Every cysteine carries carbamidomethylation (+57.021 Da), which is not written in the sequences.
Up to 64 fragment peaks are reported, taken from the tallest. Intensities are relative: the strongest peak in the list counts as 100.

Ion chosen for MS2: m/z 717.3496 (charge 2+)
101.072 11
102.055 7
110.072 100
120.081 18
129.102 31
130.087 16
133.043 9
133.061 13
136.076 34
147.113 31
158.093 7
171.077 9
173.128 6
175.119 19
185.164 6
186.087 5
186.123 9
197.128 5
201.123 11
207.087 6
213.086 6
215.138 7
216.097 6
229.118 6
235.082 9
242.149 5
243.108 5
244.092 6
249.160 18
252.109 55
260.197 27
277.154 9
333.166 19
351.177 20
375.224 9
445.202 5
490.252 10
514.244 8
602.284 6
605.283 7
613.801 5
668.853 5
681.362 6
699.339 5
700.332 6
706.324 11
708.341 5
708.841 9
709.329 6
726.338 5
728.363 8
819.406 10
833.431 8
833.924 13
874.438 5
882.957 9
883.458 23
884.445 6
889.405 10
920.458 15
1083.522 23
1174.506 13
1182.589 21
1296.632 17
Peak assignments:
y1 +K 147.113
y2 +L 260.197
y3 +D 375.224
y4 +D 490.252
y5 +D 605.283
y6 +T 706.324
y7 +L 819.406
y8 +T 920.458
y9 +Y 1083.522
y10 +V 1182.589
y11 +N 1296.632
b2 +HN 252.109
b3 +V 351.177
b4 +Y 514.244
b10 1174.506
y1-H2O 129.102
y1-NH3 130.087
b2-NH3 235.082
b3-H2O 333.166
parent-H2O 2+ 708.341
parent-NH3 2+ 708.841
internal TL-H2O 197.128
internal DL-CO 201.123
internal TL 215.138
internal DL 229.118
immonium H 110.072
immonium Y 136.076
Proposed peptides: {"HNVYTLTDDDLK": "99%"}
Mods: none; Formula: C62H96N16O23; Monoisotopic mass: 1432.6834 Da; Precursor mass error: +0.9 ppm; Matched intensity: 63%; From protein: Metalloprotease, insulinase family (GL50803_0093551, A8BTG2); Position in protein: 802-813; Protein's organism: Giardia intestinalis

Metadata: The sample under study is from Giardia lamblia ATCC 50803. Sample conditions: material: trophozoite cells; medium: TYI-S-33; strain: WB-C6; genotype: parental, metronidazole sensitive. Protease: trypsin. Note that the data were acquired on Q Exactive Plus with HCD fragmentation.